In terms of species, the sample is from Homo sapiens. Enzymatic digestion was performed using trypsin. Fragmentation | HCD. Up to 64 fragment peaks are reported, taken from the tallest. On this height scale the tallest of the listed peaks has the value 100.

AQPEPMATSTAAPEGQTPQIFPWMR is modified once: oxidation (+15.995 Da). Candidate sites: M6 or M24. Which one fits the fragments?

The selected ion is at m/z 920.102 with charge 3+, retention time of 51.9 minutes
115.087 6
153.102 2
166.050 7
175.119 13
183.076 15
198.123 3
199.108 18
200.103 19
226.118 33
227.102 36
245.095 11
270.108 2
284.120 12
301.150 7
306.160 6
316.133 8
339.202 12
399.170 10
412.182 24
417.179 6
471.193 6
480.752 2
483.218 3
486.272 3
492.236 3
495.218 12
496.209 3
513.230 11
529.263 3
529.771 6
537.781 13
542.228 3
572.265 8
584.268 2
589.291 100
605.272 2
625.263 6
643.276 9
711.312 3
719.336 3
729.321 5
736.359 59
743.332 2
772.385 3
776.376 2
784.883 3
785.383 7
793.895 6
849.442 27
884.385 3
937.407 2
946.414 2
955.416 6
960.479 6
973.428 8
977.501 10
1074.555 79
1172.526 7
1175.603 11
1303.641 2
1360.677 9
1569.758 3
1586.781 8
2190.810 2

The modification is placed on M6, which gives AQPEPM[+15.9949]ATSTAAPEGQTPQIFPWMR. Ion(s) y4+ at 589.291, y5+ at 736.359 and y8+ at 1074.555: match for M6, no match for M24.

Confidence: 0.99
Ions assigned: 175.119 is y1+ +R; 306.160 is y2+ +M; 492.236 is y3+ +W; 589.291 is y4+ +P; 736.359 is y5+ +F; 849.442 is y6+ +I; 977.501 is y7+ +Q; 1074.555 is y8+ +P; 537.781 is y8++; 1175.603 is y9+ +T; 1360.677 is y11+ +GQ; 1586.781 is y13+ +PE; 793.895 is y13++; 200.103 is b2+ +AQ; 1172.526 is b12+; 572.265 is y4-NH3+; 719.336 is y5-NH3+; 960.479 is y7-NH3+; 529.263 is y8-NH3++; 1569.758 is y13-NH3+; 784.883 is y13-H2O++; 785.383 is y13-NH3++; 183.076 is b2-NH3+; 198.123 is int(QP-CO); 199.108 is int(TP); 226.118 is int(QP); 227.102 is int(PE); 245.095 is int(PM[+15.9949]); 316.133 is int(PM[+15.9949]A); 339.202 is int(PQI); 412.182 is int(PEGQ); 417.179 is int(PM[+15.9949]AT); 471.193 is int(PEPM[+15.9949]); 486.272 is int(PQIF); 513.230 is int(PEGQT); 542.228 is int(PEPM[+15.9949]A); 643.276 is int(PEPM[+15.9949]AT)